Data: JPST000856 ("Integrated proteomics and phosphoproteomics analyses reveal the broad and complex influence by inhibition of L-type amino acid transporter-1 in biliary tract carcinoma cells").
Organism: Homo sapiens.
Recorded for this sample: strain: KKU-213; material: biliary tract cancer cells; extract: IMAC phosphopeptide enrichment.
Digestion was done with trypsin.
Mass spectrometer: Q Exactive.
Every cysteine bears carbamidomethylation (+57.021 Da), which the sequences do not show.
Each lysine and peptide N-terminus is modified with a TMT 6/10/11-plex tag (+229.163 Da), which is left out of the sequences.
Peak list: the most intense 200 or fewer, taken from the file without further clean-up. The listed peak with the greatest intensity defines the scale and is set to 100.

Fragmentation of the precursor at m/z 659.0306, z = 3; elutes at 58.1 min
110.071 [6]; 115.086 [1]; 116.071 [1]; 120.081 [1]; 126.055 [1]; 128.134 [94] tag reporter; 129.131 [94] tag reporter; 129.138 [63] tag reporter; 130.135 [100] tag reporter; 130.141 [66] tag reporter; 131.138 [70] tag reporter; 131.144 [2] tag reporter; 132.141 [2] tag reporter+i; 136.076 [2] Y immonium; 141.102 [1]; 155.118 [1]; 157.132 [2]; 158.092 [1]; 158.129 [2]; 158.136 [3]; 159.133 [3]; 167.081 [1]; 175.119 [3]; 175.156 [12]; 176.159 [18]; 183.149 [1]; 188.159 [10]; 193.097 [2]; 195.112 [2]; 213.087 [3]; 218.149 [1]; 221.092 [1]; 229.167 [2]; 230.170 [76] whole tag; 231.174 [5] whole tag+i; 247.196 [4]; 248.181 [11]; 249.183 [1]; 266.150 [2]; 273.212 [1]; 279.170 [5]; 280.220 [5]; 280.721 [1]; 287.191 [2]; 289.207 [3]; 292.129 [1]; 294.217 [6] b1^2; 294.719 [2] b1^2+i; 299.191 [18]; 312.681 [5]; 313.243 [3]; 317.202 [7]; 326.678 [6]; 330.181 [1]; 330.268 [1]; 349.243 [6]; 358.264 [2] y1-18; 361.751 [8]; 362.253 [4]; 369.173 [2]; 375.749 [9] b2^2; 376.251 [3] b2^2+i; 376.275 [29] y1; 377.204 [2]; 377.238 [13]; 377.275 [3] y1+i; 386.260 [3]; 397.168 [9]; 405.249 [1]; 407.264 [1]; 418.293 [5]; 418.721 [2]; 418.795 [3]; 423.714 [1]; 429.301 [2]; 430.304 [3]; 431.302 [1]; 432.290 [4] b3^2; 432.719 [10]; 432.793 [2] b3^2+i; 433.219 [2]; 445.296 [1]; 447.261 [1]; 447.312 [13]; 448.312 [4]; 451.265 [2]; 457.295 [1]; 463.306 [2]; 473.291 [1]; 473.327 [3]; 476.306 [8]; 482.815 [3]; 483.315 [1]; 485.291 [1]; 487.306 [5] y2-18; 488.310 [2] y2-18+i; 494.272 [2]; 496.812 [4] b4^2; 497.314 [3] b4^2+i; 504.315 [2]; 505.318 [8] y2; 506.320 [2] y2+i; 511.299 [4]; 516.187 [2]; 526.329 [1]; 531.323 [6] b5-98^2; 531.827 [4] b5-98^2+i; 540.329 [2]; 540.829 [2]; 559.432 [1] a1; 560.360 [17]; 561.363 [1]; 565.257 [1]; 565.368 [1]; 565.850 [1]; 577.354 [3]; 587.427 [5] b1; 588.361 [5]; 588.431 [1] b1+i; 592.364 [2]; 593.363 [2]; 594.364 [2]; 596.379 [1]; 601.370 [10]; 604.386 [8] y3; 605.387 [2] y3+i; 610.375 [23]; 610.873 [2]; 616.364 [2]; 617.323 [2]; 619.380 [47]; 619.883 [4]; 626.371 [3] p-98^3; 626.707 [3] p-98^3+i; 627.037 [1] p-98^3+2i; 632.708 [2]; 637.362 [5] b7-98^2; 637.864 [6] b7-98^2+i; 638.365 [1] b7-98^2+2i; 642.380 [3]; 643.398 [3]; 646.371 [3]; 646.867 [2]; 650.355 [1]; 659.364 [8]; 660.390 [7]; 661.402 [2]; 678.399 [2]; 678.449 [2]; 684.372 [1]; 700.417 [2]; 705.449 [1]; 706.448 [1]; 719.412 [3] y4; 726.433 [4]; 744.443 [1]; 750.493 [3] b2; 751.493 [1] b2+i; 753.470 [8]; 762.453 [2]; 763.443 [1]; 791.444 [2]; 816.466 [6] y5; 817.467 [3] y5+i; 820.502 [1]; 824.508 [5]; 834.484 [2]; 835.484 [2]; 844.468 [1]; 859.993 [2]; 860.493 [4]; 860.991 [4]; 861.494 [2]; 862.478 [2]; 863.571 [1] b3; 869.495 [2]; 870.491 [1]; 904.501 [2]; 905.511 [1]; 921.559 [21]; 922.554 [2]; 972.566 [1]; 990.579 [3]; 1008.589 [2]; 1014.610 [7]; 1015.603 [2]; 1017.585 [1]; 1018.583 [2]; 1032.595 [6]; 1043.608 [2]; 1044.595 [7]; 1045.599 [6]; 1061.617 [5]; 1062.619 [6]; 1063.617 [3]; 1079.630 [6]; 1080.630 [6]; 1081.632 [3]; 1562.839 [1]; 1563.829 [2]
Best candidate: KYIES[Phospho]PDVEK
How sure: firm, 99%
Could also be: none found
Calculated monoisotopic mass: 1974.0683 Da; Precursor mass error: +0.8 ppm; Intensity explained: 54%; Organism: Homo sapiens